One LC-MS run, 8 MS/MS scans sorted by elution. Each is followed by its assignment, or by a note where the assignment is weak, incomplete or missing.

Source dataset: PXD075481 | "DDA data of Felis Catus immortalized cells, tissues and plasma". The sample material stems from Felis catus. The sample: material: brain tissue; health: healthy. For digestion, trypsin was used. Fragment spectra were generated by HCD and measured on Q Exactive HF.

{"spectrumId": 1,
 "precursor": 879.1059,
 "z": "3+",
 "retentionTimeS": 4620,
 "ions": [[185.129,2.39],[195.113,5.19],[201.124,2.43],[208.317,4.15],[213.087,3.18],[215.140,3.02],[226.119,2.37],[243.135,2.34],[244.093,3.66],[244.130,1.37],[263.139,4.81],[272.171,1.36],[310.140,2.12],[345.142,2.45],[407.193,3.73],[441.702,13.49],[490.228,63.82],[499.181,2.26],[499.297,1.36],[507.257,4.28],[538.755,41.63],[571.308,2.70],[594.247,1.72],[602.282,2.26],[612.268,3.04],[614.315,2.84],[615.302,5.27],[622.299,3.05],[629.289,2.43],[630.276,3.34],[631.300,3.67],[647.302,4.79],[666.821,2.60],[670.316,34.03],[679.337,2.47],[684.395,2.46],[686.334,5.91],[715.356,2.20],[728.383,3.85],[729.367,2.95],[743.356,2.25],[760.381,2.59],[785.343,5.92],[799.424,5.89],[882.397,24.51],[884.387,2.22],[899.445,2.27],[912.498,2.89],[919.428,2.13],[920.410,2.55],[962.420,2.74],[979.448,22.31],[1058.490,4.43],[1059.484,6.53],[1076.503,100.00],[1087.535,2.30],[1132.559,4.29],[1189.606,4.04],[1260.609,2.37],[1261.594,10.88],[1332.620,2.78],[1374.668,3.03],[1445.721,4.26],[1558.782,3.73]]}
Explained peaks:
* 185.129 = int LA
* 195.113 = int PP
* 213.087 = int PD
* 215.140 = int EL-CO
* 243.135 = int EL
* 244.093 = b3-H2O
* 244.130 = int DK
* 310.140 = int PPD
* 345.142 = b4-H2O
* 407.193 = int PPPD
* 441.702 = y8++
* 490.228 = y9++
* 507.257 = y5
* 538.755 = y10++
* 622.299 = b12-H2O++
* 629.289 = b7-H2O
* 630.276 = b7-NH3
* 631.300 = b12++
* 647.302 = b7
* 670.316 = y6
* 743.356 = b8-NH3
* 760.381 = b8
* 785.343 = y7
* 882.397 = y8
* 962.420 = y9-NH3
* 979.448 = y9
* 1058.490 = y10-H2O
* 1059.484 = y10-NH3
* 1076.503 = y10
* 1132.559 = b11
* 1261.594 = b12
* 1374.668 = b13
* 1445.721 = b14
* 1558.782 = b15
Suggested sequence: SSSTGNLLDKEELALPPPDYGTSSR with an M+1 precursor
Reliability: high, 99%
Runners-up: none
Theoretical neutral mass: 2633.2821 Da
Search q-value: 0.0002
Species: Felis catus
Residues the ladder does not order: S1-L7, D9-E11, G21-R25

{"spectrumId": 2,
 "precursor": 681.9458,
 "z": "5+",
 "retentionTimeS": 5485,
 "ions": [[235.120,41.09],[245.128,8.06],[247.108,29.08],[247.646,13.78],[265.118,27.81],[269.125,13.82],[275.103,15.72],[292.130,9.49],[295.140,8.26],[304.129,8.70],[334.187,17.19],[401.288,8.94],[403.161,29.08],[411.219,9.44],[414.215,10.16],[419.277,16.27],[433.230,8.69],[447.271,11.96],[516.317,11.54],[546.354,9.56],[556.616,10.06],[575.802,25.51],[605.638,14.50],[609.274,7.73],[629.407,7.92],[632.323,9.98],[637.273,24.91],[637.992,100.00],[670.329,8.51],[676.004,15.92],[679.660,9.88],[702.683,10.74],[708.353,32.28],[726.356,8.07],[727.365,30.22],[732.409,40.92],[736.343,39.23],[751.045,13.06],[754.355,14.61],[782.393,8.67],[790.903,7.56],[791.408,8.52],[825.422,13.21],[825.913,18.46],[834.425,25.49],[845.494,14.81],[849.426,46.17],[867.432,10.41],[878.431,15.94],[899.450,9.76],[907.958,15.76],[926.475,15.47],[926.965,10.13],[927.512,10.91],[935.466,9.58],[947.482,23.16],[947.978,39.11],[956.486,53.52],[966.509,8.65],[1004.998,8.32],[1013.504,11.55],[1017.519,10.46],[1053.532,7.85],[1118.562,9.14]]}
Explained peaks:
* 235.120 = int PH
* 245.128 = int PF
* 247.646 = y3++
* 265.118 = a2
* 269.125 = int GPN
* 275.103 = b2-H2O
* 292.130 = int YQ
* 334.187 = int PHV
* 403.161 = b3-H2O
* 433.230 = y6++
* 447.271 = int PHVI
* 556.616 = y13+++
* 575.802 = y8++
* 605.638 = y14+++
* 637.273 = b5-H2O
* 637.992 = y15+++
* 676.004 = y16+++
* 708.353 = y17+++
* 726.356 = a6
* 727.365 = y18+++
* 736.343 = b6-H2O
* 751.045 = y19+++
* 754.355 = b6
* 782.393 = y12-NH3++
* 790.903 = y12++
* 791.408 = y12++ M+1
* 825.422 = y13-H2O++
* 825.913 = y13-NH3++
* 834.425 = y13++
* 849.426 = b7-H2O
* 867.432 = b7
* 899.450 = y14-NH3++
* 907.958 = y14++
* 947.482 = y15-H2O++
* 947.978 = y15-NH3++
* 956.486 = y15++
* 966.509 = b8
* 1004.998 = y16-NH3++
* 1013.504 = y16++
* 1053.532 = b9
Suggested sequence: EYQPHVIVSTAGPNPFSTLTDRELEEYRR with an M+1 precursor
Reliability: fairly high, 95%
Runners-up: none
Theoretical neutral mass: 3403.6797 Da
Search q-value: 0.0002
Species: Felis catus
Residues the ladder does not order: E1-V6, T18-D21, R22-E23, L24-E26, Y27-R29

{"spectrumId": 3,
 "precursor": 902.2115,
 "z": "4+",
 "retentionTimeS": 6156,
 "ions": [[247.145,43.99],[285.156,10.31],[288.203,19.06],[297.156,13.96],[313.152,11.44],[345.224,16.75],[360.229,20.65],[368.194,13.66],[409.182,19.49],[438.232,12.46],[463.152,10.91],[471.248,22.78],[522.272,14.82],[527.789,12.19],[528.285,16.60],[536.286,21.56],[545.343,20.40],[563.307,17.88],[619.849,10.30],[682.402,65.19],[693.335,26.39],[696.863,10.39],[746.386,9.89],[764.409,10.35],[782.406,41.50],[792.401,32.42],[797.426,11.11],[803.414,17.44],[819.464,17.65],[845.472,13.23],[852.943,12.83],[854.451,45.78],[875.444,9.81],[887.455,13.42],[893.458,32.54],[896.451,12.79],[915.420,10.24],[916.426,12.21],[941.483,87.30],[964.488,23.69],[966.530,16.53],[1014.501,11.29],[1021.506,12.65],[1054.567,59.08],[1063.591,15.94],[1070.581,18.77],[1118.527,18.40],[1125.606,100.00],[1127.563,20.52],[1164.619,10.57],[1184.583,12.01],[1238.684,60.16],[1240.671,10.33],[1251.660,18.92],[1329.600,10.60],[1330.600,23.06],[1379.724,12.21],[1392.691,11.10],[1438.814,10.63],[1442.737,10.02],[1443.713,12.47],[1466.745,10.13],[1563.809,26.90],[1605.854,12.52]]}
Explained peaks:
* 285.156 = int LGN
* 345.224 = y3
* 409.182 = b4
* 463.152 = int SMED
* 471.248 = y9++
* 522.272 = b5
* 527.789 = y10++
* 545.343 = y5
* 563.307 = y11++
* 619.849 = y12++
* 682.402 = y6
* 693.335 = b7
* 746.386 = b16++
* 764.409 = a8
* 792.401 = b8
* 797.426 = y7
* 803.414 = b17++
* 852.943 = b18++
* 854.451 = y8
* 875.444 = b9-H2O
* 887.455 = b19-H2O++
* 893.458 = b9
* 896.451 = b19++
* 941.483 = y9
* 964.488 = b10
* 1021.506 = b11
* 1054.567 = y10
* 1118.527 = b23-H2O++
* 1125.606 = y11
* 1238.684 = y12
* 1438.814 = y14
Suggested sequence: HVGDLGNVTAGKDGVANVSMEDSLIALSGDHSIIGR with an M+1 precursor
Reliability: high, 99%
Runners-up: none
Theoretical neutral mass: 3603.7951 Da
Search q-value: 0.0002
Residues the ladder does not order: H1-D4, G6-N7, K12-A16, M20-D22, S23-L24, S32-I33, I34-R36

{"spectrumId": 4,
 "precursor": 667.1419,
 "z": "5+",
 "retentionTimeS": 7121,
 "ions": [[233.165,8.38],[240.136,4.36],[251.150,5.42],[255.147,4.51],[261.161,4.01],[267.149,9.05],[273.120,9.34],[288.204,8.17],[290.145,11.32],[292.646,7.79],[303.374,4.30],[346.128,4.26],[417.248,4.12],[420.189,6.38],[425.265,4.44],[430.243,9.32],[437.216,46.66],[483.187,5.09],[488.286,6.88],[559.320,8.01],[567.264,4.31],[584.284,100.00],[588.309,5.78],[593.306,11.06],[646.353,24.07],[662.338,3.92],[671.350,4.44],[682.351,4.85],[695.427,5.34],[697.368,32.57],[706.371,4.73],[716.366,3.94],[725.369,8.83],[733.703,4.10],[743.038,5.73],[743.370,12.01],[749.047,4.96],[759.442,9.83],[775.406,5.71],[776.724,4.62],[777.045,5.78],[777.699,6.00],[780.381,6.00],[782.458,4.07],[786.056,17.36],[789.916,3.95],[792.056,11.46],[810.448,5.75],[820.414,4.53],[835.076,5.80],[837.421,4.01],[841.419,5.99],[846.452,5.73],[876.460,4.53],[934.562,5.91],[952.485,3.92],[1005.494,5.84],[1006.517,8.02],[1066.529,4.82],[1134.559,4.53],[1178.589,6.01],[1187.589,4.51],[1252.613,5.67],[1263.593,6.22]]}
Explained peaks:
* 233.165 = int FL-CO
* 251.150 = int LH
* 261.161 = int FL
* 267.149 = b5-H2O++
* 273.120 = y2-NH3
* 290.145 = y2
* 292.646 = y4++
* 420.189 = y3-NH3
* 437.216 = y3
* 483.187 = int HSEE
* 567.264 = y4-NH3
* 584.284 = y4
* 697.368 = y5
* 749.047 = b19+++
* 775.406 = b7-H2O
* 792.056 = b20+++
* 810.448 = y6
* 876.460 = b8-H2O
* 952.485 = y15-H2O++
* 1005.494 = b9-H2O
* 1006.517 = b17-NH3++
* 1134.559 = b10-H2O
* 1178.589 = b20-H2O++
* 1187.589 = b20++
* 1252.613 = b21-NH3++
* 1263.593 = b11-H2O
Suggested sequence: EAPPRELTEEEKQQILHSEEFLIFFDR with an M+1 precursor
Reliability: fairly high, 85%
Runners-up: none
Theoretical neutral mass: 3329.6568 Da
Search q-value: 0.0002
Species: Felis catus
Residues the ladder does not order: E1-E19, D26-R27

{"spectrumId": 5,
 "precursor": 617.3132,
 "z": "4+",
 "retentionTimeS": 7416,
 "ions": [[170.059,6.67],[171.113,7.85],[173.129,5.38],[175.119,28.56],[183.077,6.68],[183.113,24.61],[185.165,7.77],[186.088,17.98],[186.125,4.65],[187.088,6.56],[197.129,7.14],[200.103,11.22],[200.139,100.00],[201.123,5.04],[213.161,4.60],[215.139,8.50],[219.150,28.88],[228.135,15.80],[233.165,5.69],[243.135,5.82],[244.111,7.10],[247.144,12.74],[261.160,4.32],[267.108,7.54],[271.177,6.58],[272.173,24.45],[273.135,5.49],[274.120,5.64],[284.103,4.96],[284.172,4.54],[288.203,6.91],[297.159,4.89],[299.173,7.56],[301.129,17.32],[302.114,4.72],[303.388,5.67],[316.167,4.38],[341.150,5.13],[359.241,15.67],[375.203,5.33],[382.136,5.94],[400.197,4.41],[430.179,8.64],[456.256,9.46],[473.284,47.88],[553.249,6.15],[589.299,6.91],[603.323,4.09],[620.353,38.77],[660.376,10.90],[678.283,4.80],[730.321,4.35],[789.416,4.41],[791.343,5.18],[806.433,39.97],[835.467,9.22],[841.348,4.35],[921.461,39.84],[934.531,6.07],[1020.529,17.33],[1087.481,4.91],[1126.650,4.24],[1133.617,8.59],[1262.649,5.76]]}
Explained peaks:
* 175.119 = y1
* 185.165 = int IV-CO
* 186.088 = int NA
* 186.125 = int GK
* 200.139 = a2
* 213.161 = int IV
* 215.139 = int EI-CO
* 219.150 = int FV-CO
* 228.135 = b2
* 233.165 = int IF-CO
* 243.135 = int EI
* 247.144 = int FV
* 261.160 = int IF
* 267.108 = int HE
* 271.177 = y2-NH3
* 273.135 = int YH-CO
* 274.120 = int DW-CO
* 288.203 = y2
* 299.173 = int NAL
* 301.129 = int YH
* 302.114 = int DW
* 359.241 = y3
* 375.203 = b3
* 382.136 = int HED
* 400.197 = int VYH
* 473.284 = y4
* 603.323 = y5-NH3
* 620.353 = y5
* 806.433 = y6
* 921.461 = y7
* 1020.529 = y8
* 1133.617 = y9
* 1262.649 = y10
Suggested sequence: NIFVYHEDGKEIVDWFNALR with an M+1 precursor
Reliability: high, 98%
Runners-up: none
Theoretical neutral mass: 2464.2175 Da
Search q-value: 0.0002
Species: Felis catus
Residues the ladder does not order: N1-I2, V4-K10

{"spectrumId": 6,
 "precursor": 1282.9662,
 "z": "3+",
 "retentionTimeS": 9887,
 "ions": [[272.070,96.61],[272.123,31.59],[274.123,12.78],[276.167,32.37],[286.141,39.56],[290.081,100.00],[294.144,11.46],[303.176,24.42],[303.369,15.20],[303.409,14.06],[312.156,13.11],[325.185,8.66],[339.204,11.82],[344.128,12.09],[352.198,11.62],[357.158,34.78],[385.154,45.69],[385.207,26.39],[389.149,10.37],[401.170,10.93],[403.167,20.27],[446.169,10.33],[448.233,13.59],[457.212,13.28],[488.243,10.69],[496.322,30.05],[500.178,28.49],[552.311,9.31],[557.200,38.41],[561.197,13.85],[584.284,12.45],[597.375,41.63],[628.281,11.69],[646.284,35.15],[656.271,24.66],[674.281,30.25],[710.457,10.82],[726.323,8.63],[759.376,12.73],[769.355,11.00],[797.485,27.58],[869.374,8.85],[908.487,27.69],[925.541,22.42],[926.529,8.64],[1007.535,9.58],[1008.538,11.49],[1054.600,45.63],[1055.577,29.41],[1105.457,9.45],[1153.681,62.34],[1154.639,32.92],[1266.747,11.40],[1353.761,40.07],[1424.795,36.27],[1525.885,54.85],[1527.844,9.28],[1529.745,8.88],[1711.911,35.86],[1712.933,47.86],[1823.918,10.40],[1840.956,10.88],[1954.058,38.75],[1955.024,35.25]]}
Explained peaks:
* 272.070 = b2-H2O
* 272.123 = int DGV
* 274.123 = int C[Carbamidomethyl]I
* 286.141 = int IDG
* 290.081 = b2
* 352.198 = int LTH
* 385.154 = b3-H2O
* 385.207 = int IDGV
* 389.149 = int C[Carbamidomethyl]ID
* 403.167 = b3
* 446.169 = int C[Carbamidomethyl]IDG
* 496.322 = y4
* 500.178 = b4-H2O
* 557.200 = b5-H2O
* 597.375 = y5
* 646.284 = a6
* 656.271 = b6-H2O
* 674.281 = b6
* 710.457 = y6
* 769.355 = b7-H2O
* 797.485 = y7
* 925.541 = y8
* 1054.600 = y9
* 1266.747 = y11
* 1353.761 = y12
* 1424.795 = y13
* 1525.885 = y14
* 1529.745 = y27++
* 1711.911 = y15
* 1954.058 = y17
Suggested sequence: EC[Carbamidomethyl]IDGVLGGEDYNQNNINQWTASIVEQSLTHLVK with an M+2 precursor
Reliability: medium, 75%
Runners-up: EC[Carbamidomethyl]IDGVLGGEDYNQNNIN[Deamidated]QWTASIVEQSLTHLVK with an M+1 precursor, very low, 5%

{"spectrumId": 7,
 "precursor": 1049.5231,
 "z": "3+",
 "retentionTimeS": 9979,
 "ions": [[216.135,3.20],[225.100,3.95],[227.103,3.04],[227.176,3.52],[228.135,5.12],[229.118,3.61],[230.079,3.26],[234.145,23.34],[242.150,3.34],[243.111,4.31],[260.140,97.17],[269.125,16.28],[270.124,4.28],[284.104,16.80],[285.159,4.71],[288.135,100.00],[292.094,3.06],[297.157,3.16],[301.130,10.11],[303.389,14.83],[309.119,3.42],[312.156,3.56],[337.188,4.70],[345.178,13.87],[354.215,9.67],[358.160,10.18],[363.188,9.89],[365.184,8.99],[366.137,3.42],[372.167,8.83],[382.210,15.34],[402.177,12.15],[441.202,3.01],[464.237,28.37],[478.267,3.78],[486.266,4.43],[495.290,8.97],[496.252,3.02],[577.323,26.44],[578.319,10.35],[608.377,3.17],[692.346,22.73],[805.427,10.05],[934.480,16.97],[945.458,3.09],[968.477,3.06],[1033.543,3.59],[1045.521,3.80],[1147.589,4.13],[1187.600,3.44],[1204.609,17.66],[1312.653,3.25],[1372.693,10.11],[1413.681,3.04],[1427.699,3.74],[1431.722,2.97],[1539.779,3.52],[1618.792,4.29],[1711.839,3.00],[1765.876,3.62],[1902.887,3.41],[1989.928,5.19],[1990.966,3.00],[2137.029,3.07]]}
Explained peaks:
* 216.135 = y2-H2O
* 225.100 = int SH
* 227.176 = int LL
* 229.118 = int N[Deamidated]L
* 234.145 = y2
* 260.140 = a2
* 269.125 = int PNG
* 270.124 = b2-H2O
* 285.159 = int NGL
* 288.135 = b2
* 301.130 = int WN
* 345.178 = y3-H2O
* 358.160 = int EID
* 363.188 = y3
* 372.167 = int FSH
* 382.210 = int PNGL
* 402.177 = b3
* 464.237 = y4
* 495.290 = int PNGLL
* 577.323 = y5
* 608.377 = int PNGLLL
* 692.346 = y6
* 805.427 = y7
* 934.480 = y8
* 1033.543 = y9
* 1147.589 = y10
* 1204.609 = y11
* 1372.693 = y25++
* 1618.792 = y15
* 1989.928 = y18
* 2137.029 = y19
Suggested sequence: TWNPNGLLLFSHFADN[Deamidated]LGNVEIDLTESK with an M+1 precursor
Reliability: fairly high, 85%
Runners-up: TWNPN[Deamidated]GLLLFSHFADNLGNVEIDLTESK with an M+1 precursor, very low, 5%
Theoretical neutral mass: 3144.5404 Da
Species: Felis catus
Residues the ladder does not order: T1-W2, P4-L9, S11-F13, A14-L17, S27-K28

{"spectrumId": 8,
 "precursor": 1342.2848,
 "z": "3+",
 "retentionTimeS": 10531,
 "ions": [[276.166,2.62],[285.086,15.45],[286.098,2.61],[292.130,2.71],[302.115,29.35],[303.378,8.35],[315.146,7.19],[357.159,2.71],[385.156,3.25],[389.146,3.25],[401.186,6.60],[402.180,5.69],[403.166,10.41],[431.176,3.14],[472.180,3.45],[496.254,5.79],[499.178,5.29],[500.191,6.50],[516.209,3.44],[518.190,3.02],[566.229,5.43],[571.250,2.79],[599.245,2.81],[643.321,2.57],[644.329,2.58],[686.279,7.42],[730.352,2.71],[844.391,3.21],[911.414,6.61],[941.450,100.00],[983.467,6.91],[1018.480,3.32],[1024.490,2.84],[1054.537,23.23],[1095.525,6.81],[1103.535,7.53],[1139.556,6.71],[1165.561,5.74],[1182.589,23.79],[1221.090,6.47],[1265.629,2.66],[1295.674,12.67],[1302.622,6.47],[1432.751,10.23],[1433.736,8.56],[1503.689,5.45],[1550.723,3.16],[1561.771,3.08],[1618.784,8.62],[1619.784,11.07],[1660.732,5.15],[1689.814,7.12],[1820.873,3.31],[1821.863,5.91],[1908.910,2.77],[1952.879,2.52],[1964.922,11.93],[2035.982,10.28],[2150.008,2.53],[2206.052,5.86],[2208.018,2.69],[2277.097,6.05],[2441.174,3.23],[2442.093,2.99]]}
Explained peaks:
* 276.166 = y2
* 292.130 = int YAG
* 302.115 = b2
* 315.146 = int WQ
* 385.156 = int C[Carbamidomethyl]LE-H2O
* 389.146 = int MAGE
* 401.186 = b3
* 402.180 = int SWQ
* 403.166 = int C[Carbamidomethyl]LE
* 431.176 = int DVDT
* 496.254 = y4
* 516.209 = b4
* 566.229 = int C[Carbamidomethyl]LEY
* 599.245 = b5-H2O
* 643.321 = y5
* 644.329 = y5 M+1
* 686.279 = b6-H2O
* 730.352 = y6
* 844.391 = y8
* 941.450 = y9
* 1018.480 = y20++
* 1054.537 = y10
* 1103.535 = y22++
* 1165.561 = y11-NH3
* 1182.589 = y11
* 1295.674 = y12
* 1432.751 = y13
* 1561.771 = y14
* 1618.784 = y15
* 1619.784 = y15 M+1
* 1689.814 = y16
* 1820.873 = y17
* 1821.863 = y17 M+1
* 1964.922 = y19
* 2035.982 = y20
* 2206.052 = y22
* 2277.097 = y23
Suggested sequence: WDVDTSWQC[Carbamidomethyl]LEYYAGLAGSMAGEHIQLPGGSFGYTR with an M+2 precursor
Reliability: fairly high, 95%
Runners-up: none
Theoretical neutral mass: 4021.8040 Da
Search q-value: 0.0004
Species: Felis catus
Residues the ladder does not order: W1-D2, T5-Y13, G15-L16, G18-S19, G33-Y34, T35-R36